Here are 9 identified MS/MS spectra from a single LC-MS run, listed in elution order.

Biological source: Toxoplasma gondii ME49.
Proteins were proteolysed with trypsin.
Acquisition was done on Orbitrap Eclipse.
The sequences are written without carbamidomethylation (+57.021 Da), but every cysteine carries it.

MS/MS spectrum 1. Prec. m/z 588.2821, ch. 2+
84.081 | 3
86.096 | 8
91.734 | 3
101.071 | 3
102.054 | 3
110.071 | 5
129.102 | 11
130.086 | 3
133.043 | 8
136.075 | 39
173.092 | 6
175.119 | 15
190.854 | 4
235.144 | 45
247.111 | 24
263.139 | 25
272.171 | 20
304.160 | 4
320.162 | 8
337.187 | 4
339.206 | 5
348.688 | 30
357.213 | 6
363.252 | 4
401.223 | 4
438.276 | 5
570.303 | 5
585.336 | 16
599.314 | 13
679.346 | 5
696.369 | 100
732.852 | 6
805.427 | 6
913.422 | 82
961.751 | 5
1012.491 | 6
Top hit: YVGCPPTEPR [very strong]
Neutral mass: 1174.550 Da
Identified fragments: 175.12 -> y1 | 272.17 -> y2 | 599.31 -> y5 | 696.37 -> y6 | 348.69 -> y6 2+ | 913.42 -> y8 | 1012.49 -> y9 | 263.14 -> b2 | 320.16 -> b3 | 679.35 -> y6-NH3 | 235.14 -> a2 | 102.05 -> imm(E) | 133.04 -> imm(C(cam)) | 136.08 -> imm(Y)

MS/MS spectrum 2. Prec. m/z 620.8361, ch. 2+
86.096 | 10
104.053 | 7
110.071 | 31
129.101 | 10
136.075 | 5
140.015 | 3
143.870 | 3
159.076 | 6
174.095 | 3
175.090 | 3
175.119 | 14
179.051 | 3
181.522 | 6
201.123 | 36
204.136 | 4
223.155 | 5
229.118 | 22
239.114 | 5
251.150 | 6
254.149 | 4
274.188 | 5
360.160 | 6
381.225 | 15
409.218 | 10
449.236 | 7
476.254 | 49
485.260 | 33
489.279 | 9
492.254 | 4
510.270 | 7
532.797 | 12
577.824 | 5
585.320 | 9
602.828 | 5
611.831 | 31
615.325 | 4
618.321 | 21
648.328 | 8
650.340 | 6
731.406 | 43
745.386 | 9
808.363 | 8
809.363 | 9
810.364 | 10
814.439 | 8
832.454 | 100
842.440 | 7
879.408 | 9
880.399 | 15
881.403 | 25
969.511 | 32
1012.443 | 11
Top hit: ASLHTIEQSVR [very strong]
Neutral mass: 1239.658 Da
Identified fragments: 175.12 -> y1 | 274.19 -> y2 | 489.28 -> y4 | 618.32 -> y5 | 731.41 -> y6 | 832.45 -> y7 | 969.51 -> y8 | 485.26 -> y8 2+ | 585.32 -> y10 2+ | 159.08 -> b2 | 409.22 -> b4 | 510.27 -> b5 | 814.44 -> y7-H2O | 476.25 -> y8-H2O 2+ | 532.80 -> y9-H2O 2+ | 254.15 -> b3-H2O | 492.25 -> b5-H2O | 381.23 -> a4 | 611.83 -> prec-H2O 2+ | 201.12 -> SL internal | 223.16 -> LH-CO internal | 239.11 -> HT internal | 251.15 -> LH internal | 86.10 -> imm(L/I) | 110.07 -> imm(H)

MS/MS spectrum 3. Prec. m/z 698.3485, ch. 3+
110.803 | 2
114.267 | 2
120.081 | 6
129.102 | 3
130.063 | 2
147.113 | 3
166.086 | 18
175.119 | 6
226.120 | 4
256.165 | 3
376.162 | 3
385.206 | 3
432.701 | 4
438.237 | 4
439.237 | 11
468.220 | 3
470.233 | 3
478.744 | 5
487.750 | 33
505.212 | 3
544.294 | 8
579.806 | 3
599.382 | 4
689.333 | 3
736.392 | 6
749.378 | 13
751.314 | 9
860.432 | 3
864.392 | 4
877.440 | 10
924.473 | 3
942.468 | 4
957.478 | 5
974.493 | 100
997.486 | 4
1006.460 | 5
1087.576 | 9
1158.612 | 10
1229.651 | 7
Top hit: VM[Oxidation]NNFELAALPQTSEKER [very strong]
Neutral mass: 2092.024 Da
Identified fragments: 175.12 -> y1 | 749.38 -> y6 | 877.44 -> y7 | 974.49 -> y8 | 487.75 -> y8 2+ | 1087.58 -> y9 | 544.29 -> y9 2+ | 1158.61 -> y10 | 579.81 -> y10 2+ | 1229.65 -> y11 | 736.39 -> y13 2+ | 997.49 -> y17 2+ | 751.31 -> b6 | 864.39 -> b7 | 1006.46 -> b9 | 478.74 -> y8-H2O 2+ | 942.47 -> b9-CH4SO | 226.12 -> PQ internal | 256.17 -> LAA internal | 376.16 -> NNF internal | 385.21 -> ELAA internal | 120.08 -> imm(F)

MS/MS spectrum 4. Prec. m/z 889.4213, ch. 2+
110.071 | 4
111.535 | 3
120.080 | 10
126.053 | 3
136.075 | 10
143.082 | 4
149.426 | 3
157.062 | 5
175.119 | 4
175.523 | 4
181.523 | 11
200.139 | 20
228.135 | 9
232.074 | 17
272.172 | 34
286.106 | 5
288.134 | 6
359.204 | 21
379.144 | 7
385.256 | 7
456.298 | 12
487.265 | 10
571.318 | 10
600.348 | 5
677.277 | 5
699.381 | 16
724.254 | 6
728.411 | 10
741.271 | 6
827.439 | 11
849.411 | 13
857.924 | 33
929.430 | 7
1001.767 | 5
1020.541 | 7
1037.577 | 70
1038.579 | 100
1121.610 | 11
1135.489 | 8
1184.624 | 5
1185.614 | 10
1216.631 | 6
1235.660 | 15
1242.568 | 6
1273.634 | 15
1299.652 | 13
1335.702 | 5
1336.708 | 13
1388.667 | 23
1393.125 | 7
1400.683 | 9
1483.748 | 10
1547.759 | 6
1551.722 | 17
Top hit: ACFTNM[Oxidation]PLQQDALPR [very strong]
Neutral mass: 1776.828 Da
Identified fragments: 175.12 -> y1 | 272.17 -> y2 | 385.26 -> y3 | 456.30 -> y4 | 571.32 -> y5 | 699.38 -> y6 | 827.44 -> y7 | 1037.58 -> y9 | 232.07 -> b2 | 379.14 -> b3 | 741.27 -> b6 | 1020.54 -> y9-NH3 | 1335.70 -> y12-CH4SO | 677.28 -> b6-CH4SO | 120.08 -> imm(F)
Probably mixed in: NIYDGCNTLQIQPSR/2 at m/z 889.93, with 228.14 -> b2 | 359.20 -> y3 | 487.27 -> y4 | 600.35 -> y5 | 728.41 -> y6 | 1273.63 -> y11 | 1388.67 -> y12 | 1551.72 -> y13

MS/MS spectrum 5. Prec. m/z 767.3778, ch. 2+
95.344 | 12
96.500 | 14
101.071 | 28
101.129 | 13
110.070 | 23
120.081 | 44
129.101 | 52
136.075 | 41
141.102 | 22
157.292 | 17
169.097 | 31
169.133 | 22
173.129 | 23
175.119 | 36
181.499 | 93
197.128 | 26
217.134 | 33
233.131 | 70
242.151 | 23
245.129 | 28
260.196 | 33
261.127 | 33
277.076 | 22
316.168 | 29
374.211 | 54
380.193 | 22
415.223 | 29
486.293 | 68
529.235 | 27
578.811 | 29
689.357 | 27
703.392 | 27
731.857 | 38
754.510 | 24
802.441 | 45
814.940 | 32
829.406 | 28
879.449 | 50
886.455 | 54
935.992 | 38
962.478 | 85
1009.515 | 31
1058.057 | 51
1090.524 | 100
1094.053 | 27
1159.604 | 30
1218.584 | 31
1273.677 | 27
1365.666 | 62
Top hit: APFQQCLNEALSR [very strong]
Neutral mass: 1532.741 Da
Identified fragments: 175.12 -> y1 | 689.36 -> y6 | 802.44 -> y7 | 962.48 -> y8 | 1090.52 -> y9 | 1218.58 -> y10 | 1365.67 -> y11 | 731.86 -> y12 2+ | 169.10 -> b2 | 316.17 -> b3 | 245.13 -> y2-NH3 | 141.10 -> a2 | 101.07 -> imm(Q) | 120.08 -> imm(F)

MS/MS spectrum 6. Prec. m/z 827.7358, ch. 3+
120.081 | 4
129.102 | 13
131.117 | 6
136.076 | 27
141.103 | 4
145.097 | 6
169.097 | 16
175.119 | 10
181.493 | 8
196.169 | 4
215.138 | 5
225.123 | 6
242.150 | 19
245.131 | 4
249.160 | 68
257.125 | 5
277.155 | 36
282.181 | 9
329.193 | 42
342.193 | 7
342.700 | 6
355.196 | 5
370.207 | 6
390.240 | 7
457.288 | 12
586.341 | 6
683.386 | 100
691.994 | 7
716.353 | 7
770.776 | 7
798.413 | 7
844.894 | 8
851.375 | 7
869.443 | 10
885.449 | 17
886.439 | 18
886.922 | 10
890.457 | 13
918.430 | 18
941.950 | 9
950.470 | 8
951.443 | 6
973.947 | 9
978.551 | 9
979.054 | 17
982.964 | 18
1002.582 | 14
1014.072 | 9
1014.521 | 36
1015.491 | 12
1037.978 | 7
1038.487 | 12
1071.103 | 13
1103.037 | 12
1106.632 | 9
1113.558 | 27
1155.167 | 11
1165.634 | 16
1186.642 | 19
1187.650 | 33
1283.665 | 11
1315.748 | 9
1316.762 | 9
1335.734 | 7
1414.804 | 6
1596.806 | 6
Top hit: YILQQFEEM[Oxidation]GLVESDPEKPGR [very strong]
Neutral mass: 2480.186 Da
Identified fragments: 175.12 -> y1 | 329.19 -> y3 | 457.29 -> y4 | 586.34 -> y5 | 683.39 -> y6 | 342.19 -> y6 2+ | 798.41 -> y7 | 885.45 -> y8 | 1113.56 -> y10 | 1283.67 -> y12 | 844.89 -> y15 2+ | 918.43 -> y16 2+ | 1103.04 -> y19 2+ | 277.16 -> b2 | 390.24 -> b3 | 973.95 -> y17-NH3 2+ | 1037.98 -> y18-NH3 2+ | 249.16 -> a2 | 242.15 -> LQ internal | 257.13 -> QQ internal | 355.20 -> PEK internal | 370.21 -> LQQ internal | 120.08 -> imm(F) | 136.08 -> imm(Y) | 1038.49 -> y18-NH3 2+ isotope

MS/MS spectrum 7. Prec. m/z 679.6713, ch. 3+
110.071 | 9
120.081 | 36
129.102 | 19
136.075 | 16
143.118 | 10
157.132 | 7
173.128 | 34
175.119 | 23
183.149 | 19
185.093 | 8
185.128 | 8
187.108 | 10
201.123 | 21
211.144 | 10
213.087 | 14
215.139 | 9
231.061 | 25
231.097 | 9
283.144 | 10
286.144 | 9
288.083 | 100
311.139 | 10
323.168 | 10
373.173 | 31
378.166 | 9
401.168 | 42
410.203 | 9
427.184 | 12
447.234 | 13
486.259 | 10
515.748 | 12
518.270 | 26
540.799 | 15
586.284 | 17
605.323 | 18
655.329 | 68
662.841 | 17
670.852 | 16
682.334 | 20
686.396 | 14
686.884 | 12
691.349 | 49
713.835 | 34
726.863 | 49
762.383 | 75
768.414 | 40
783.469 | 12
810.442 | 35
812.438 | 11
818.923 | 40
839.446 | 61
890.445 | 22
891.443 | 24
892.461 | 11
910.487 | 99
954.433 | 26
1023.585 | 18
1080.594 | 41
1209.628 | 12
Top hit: DDGLLAAGDEGLAALHAANSR [very strong]
Neutral mass: 2035.992 Da
Identified fragments: 175.12 -> y1 | 447.23 -> y4 | 518.27 -> y5 | 655.33 -> y6 | 768.41 -> y7 | 839.45 -> y8 | 910.49 -> y9 | 1080.59 -> y11 | 540.80 -> y11 2+ | 1209.63 -> y12 | 605.32 -> y12 2+ | 662.84 -> y13 2+ | 691.35 -> y14 2+ | 726.86 -> y15 2+ | 762.38 -> y16 2+ | 818.92 -> y17 2+ | 231.06 -> b2 | 288.08 -> b3 | 401.17 -> b4 | 682.33 -> y14-H2O 2+ | 373.17 -> a4 | 157.13 -> LA-CO internal | 185.13 -> LA internal | 110.07 -> imm(H)

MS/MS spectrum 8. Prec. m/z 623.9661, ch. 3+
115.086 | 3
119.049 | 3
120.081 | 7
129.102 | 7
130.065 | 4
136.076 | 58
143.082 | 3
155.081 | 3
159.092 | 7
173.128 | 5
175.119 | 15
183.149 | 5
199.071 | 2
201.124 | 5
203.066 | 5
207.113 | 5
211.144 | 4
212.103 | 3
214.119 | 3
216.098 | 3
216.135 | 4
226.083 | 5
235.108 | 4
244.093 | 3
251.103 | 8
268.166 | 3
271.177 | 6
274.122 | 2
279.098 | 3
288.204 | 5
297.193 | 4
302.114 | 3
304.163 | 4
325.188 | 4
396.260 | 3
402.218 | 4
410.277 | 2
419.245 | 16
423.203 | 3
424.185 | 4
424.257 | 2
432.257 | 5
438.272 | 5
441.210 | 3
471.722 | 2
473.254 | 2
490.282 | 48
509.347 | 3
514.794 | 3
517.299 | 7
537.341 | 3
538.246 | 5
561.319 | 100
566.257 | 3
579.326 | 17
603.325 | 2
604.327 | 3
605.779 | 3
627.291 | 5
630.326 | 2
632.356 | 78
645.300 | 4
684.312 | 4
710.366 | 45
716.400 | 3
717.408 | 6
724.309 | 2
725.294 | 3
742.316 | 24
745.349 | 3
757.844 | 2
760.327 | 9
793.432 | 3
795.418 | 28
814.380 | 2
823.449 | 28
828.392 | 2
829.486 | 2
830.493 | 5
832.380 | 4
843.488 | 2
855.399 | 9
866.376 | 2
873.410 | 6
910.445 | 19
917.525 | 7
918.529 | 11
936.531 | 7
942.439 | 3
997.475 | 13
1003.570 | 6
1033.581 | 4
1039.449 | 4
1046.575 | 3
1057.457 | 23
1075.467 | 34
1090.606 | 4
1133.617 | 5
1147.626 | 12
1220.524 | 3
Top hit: ENSKWDLSDYAAAMLR [very strong]
Neutral mass: 1868.876 Da
Identified fragments: 175.12 -> y1 | 288.20 -> y2 | 419.25 -> y3 | 490.28 -> y4 | 561.32 -> y5 | 632.36 -> y6 | 795.42 -> y7 | 910.45 -> y8 | 997.48 -> y9 | 244.09 -> b2 | 645.30 -> b5 | 760.33 -> b6 | 873.41 -> b7 | 1075.47 -> b9 | 271.18 -> y2-NH3 | 402.22 -> y3-NH3 | 473.25 -> y4-NH3 | 226.08 -> b2-H2O | 441.21 -> b4-H2O | 627.29 -> b5-H2O | 742.32 -> b6-H2O | 855.40 -> b7-H2O | 942.44 -> b8-H2O | 471.72 -> b8-H2O 2+ | 1057.46 -> b9-H2O | 1220.52 -> b10-H2O | 216.10 -> a2 | 115.09 -> AA-CO internal | 143.08 -> AA internal | 173.13 -> LS-CO internal | 201.12 -> LS internal | 203.07 -> SD internal | 207.11 -> YA-CO internal | 214.12 -> AAA internal | 216.14 -> SK internal | 235.11 -> YA internal | 251.10 -> DY-CO internal | 274.12 -> AAM internal | 279.10 -> DY internal | 302.11 -> WD internal | 136.08 -> imm(Y) | 159.09 -> imm(W)

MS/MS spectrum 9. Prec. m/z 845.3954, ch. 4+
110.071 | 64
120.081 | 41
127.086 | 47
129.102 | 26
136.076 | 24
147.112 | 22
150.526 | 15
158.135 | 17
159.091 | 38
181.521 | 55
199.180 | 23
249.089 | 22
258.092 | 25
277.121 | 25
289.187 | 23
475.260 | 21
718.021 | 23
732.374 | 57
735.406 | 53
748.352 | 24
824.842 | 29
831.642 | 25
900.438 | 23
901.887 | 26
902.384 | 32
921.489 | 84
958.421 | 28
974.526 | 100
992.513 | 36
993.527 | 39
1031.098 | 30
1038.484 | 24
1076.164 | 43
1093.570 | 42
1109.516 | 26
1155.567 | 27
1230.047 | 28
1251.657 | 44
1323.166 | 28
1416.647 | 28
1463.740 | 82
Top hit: GPNCYVIEHGSQYCHLPCLTAWDAFLAAK [strong]
Neutral mass: 3377.552 Da
Identified fragments: 147.11 -> y1 | 289.19 -> y3 | 735.41 -> y7 | 921.49 -> y8 | 992.51 -> y9 | 1093.57 -> y10 | 1463.74 -> y13 | 732.37 -> y13 2+ | 901.89 -> b15 2+ | 958.42 -> b16 2+ | 129.10 -> y1-H2O | 974.53 -> y9-H2O | 824.84 -> b14-NH3 2+ | 127.09 -> a2 | 258.09 -> PC internal | 110.07 -> imm(H) | 120.08 -> imm(F) | 136.08 -> imm(Y) | 159.09 -> imm(W) | 902.38 -> b15 2+ isotope